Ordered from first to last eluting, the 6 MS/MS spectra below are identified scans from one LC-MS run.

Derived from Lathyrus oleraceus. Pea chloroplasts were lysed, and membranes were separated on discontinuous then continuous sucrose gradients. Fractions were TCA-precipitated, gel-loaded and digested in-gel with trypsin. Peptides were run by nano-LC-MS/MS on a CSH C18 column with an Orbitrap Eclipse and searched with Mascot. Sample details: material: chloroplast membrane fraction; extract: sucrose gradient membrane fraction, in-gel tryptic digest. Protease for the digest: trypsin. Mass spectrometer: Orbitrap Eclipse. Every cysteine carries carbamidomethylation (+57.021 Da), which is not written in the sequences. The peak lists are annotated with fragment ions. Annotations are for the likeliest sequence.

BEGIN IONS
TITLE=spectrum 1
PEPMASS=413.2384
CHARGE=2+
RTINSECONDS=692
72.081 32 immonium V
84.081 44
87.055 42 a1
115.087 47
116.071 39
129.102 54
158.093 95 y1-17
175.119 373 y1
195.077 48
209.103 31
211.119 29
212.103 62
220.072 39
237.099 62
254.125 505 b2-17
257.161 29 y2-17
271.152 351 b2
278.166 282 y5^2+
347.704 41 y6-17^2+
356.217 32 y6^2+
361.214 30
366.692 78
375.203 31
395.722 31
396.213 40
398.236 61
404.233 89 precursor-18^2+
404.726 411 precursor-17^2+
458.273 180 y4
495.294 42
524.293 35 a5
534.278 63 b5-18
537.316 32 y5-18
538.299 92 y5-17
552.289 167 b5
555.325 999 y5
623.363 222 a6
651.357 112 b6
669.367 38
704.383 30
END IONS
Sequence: NRPPSVR
Est. probability: 99%
Share of listed intensity explained: 83% | Source protein: Uncharacterized protein (KIW84_041558, A0A9D4XBU1) | Species: Pisum sativum

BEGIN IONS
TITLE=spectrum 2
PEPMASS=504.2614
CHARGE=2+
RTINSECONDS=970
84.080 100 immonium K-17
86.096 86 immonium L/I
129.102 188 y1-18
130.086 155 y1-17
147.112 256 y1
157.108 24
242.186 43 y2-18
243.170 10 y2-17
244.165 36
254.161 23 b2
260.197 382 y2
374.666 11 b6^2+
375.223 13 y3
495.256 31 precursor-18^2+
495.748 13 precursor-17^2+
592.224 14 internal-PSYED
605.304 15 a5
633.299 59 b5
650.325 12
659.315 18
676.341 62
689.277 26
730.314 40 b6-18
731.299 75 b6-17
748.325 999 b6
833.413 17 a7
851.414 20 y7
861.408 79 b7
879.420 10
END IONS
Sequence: RPSYEDIK
Est. probability: 99%
Share of listed intensity explained: 93% | Source protein: Uncharacterized protein (KIW84_062084, A0A9D5A360) | Species: Pisum sativum

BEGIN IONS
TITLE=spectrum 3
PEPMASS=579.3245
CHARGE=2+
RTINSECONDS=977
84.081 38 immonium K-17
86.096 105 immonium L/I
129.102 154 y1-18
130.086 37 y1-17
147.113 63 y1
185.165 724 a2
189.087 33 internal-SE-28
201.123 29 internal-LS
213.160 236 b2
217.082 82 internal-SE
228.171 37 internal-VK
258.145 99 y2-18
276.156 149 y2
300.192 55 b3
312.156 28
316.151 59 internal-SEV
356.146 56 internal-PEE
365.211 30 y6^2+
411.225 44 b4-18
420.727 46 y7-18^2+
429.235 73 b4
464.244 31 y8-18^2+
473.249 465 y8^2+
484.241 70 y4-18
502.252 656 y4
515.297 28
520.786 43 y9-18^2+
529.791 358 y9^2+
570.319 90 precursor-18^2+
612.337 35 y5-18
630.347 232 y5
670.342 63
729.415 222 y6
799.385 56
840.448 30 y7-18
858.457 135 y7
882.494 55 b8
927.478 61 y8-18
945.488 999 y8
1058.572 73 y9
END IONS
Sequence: VLSEVKPEEK
Est. probability: 99%
Share of listed intensity explained: 97% | Source protein: Polyamine N-acetyltransferase 1 (KIW84_072501, A0A9D4VMG0) | Species: Pisum sativum

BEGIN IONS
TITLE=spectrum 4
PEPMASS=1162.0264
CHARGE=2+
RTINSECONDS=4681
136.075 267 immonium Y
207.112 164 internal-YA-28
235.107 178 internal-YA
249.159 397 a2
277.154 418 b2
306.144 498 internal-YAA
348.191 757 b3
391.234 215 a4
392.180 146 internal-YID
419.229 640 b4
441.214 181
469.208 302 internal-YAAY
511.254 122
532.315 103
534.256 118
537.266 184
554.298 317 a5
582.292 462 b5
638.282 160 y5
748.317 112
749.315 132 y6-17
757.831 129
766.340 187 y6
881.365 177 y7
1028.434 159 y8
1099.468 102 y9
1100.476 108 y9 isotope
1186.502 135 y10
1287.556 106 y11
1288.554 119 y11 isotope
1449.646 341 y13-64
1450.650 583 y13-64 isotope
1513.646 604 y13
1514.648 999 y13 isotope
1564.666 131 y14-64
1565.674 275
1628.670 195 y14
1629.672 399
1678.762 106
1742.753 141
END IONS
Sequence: IYAAYIDPETSAFDQTQM[Oxidation]DK
Est. probability: 99%
Share of listed intensity explained: 83% | Source protein: NAD(P)H-quinone oxidoreductase subunit M, chloroplastic (KIW84_052564, A0A9D5AC36) | Species: Pisum sativum

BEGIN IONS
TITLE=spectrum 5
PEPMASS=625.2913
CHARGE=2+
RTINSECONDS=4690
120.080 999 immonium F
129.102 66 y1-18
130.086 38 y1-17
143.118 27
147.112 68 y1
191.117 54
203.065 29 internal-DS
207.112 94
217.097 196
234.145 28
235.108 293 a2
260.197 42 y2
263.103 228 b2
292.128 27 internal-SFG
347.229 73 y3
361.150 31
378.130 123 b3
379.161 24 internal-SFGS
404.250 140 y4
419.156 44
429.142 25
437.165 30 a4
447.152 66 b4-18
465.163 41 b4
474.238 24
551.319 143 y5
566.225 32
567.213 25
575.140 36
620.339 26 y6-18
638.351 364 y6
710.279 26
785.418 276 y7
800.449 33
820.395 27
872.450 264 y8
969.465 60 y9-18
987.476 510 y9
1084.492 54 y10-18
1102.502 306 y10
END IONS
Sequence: FDDSFSFGSIK
Est. probability: 99%
Share of listed intensity explained: 86% | Source protein: Probable aquaporin TIP-type (KIW84_046050, A0A9D5AUZ4) | Species: Pisum sativum

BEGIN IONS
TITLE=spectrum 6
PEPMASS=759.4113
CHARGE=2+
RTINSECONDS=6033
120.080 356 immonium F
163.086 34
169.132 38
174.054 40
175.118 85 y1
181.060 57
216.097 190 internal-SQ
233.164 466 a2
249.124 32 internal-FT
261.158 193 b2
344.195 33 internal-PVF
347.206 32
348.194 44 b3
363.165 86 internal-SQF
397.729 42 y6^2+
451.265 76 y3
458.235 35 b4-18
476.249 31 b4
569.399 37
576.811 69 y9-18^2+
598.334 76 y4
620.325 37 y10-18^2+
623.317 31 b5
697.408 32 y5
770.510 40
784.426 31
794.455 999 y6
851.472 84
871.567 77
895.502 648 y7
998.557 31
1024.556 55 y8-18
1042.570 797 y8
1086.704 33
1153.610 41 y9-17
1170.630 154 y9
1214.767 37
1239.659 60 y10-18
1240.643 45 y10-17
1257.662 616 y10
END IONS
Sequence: FLSQFTPVFYIR
Est. probability: 99%
Share of listed intensity explained: 90% | Source protein: Protein LOW PSII ACCUMULATION 3 (KIW84_076939, A0A9D4W0I5) | Species: Pisum sativum